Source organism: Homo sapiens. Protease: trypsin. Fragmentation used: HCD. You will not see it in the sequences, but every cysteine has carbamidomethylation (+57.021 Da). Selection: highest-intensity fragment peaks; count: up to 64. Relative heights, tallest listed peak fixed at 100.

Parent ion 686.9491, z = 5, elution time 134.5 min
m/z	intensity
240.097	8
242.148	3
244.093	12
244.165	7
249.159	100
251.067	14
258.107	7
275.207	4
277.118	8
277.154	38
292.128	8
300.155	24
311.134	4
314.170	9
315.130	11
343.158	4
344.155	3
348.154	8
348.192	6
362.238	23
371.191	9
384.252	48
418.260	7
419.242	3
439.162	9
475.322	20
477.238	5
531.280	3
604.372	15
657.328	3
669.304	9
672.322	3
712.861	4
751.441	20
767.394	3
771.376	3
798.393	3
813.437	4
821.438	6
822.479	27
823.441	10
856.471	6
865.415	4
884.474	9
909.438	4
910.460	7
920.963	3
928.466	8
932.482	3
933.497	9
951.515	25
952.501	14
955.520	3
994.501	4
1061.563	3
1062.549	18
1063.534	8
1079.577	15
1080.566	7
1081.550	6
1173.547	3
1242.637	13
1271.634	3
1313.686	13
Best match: YLAEVAAGDDKKGIVDQSQQAYQEAFEISKK at M+1 [highly likely, 85%]
Modifications: none; Explained intensity: 70%; Species: Homo sapiens; Precursor neutral mass: 3429.709 Da (M+1 peak)
Labelled peaks: 249.16: a2+; 277.15: b2+; 822.48: y7+; 951.52: y8+; 300.16: AEV internal; 362.24: y3+; 475.32: y4+; 751.44: y6+; 1062.55: y9-NH3+; 1079.58: y9+; 604.37: y5+; 1242.64: y10+; 1313.69: y11+; 244.09: DQ internal; 315.13: AAGD internal; 823.44: b16++; 371.19: AEVA internal; 314.17: LAE internal; 933.50: y8-H2O+; 240.10: QE-H2O internal; 928.47: y25+++; 348.15: EAF internal; 292.13: YQ internal; 277.12: FE internal; 258.11: QE internal; 348.19: b3+; 477.24: b4+; 712.86: y12-NH3++; 275.21: y2+; 1061.56: y9-H2O+; 242.15: VAA internal; 657.33: y11++; 344.16: QSQ internal; 531.28: y9-H2O++